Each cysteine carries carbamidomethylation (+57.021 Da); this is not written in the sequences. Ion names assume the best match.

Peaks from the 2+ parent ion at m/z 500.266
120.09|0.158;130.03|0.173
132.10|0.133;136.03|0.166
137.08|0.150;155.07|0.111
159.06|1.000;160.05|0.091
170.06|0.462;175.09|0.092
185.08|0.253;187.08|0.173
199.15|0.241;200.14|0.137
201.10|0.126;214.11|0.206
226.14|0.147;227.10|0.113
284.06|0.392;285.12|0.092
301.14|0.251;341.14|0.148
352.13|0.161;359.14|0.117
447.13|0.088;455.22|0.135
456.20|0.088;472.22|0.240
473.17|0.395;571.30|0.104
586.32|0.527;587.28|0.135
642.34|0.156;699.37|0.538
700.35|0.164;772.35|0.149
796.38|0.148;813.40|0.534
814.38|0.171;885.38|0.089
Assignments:
  185.08 y1 +R[+10.0083]
  359.14 y3 +SS
  473.17 y4 +N
  586.32 y5 +L
  699.37 y6 +L
  813.40 y7 +N
  301.14 b2 +WN
  455.22 y4-H2O
  796.38 y7-NH3
  284.06 b2-NH3
  341.14 y3-H2O or y6-H2O^2
  587.28 y5 13C
  700.35 y6 13C
  814.38 y7 13C
Peptide: WNLLNSSR[+10.0083]
Certainty: 99%
Modifications: a heavy SILAC label on R8; Formula: C37[13C]6H68N10[15N]4O13; Calculated monoisotopic mass: 998.5173 Da; Share of listed intensity explained: 45%; Protein: Eukaryotic elongation factor 2 kinase (EEF2K, O00418); Location: 486-493; Organism: Homo sapiens; Stretches of unproven order: none

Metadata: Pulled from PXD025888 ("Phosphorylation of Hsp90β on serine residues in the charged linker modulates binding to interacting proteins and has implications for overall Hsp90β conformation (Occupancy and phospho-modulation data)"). Material from Homo sapiens was analysed. Analysis was carried out on Orbitrap Fusion. Fragment masses are of low resolution, good to about 0.5 m/z.